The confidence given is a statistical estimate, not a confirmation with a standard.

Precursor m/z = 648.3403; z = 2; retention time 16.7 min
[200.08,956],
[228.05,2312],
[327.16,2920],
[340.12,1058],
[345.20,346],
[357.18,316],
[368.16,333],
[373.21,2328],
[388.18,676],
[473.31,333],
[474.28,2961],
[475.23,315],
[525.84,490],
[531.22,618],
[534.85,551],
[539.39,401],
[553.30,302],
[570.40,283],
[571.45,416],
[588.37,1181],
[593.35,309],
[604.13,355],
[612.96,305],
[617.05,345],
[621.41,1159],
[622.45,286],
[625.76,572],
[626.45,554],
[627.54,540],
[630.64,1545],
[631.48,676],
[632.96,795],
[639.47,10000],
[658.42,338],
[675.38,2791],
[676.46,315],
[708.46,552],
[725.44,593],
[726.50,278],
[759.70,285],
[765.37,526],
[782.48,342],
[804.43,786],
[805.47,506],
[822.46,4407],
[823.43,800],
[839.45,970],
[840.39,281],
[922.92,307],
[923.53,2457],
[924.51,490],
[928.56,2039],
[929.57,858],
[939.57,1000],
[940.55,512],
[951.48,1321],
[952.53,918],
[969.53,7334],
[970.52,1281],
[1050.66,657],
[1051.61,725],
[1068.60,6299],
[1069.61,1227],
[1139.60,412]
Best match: [Carbamidomethyl]-VAVFFSNTPTR
Estimated confidence: 0.80
Observed mass: 1294.666 Da
Matched peaks:
| m/z | ion |
|---|---|
| 200.08 | a2 |
| 228.05 | b2 |
| 327.16 | b3 |
| 373.21 | y3 |
| 474.28 | y4 or b4 |
| 534.85 | y9^2 |
| 588.37 | y5 |
| 593.35 | a5 |
| 621.41 | b5 |
| 622.45 | b5+i |
| 639.47 | precursor-18^2 |
| 658.42 | y6-17 |
| 675.38 | y6 |
| 676.46 | y6+i |
| 708.46 | b6 |
| 822.46 | y7 |
| 823.43 | y7+i |
| 923.53 | b8 |
| 924.51 | b8+i |
| 951.48 | y8-18 |
| 969.53 | y8 |
| 970.52 | y8+i |
| 1050.66 | y9-18 |
| 1051.61 | y9-17 |
| 1068.60 | y9 |
| 1069.61 | y9+i |
| 1139.60 | y10 |

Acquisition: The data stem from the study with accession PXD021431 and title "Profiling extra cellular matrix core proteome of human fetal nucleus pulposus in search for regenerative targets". Sample source (organism): Homo sapiens. The study compares the core extracellular matrix proteome of human fetal and healthy adult intervertebral disc nucleus pulposus to find proteins with regenerative potential, with degenerated discs as an additional comparison group. Proteins were extracted from disc tissue, pre-fractionated by SDS-PAGE and analysed label-free by LC-MS/MS. Experimental condition: material: nucleus pulposus tissue; extract: total protein (RIPA and 2% SDS), SDS-PAGE pre-fractionated. Enzymatic digestion was performed using trypsin. Setup: LTQ Orbitrap Velos, CID. Low-resolution MS/MS; allow 0.5 m/z on fragment masses.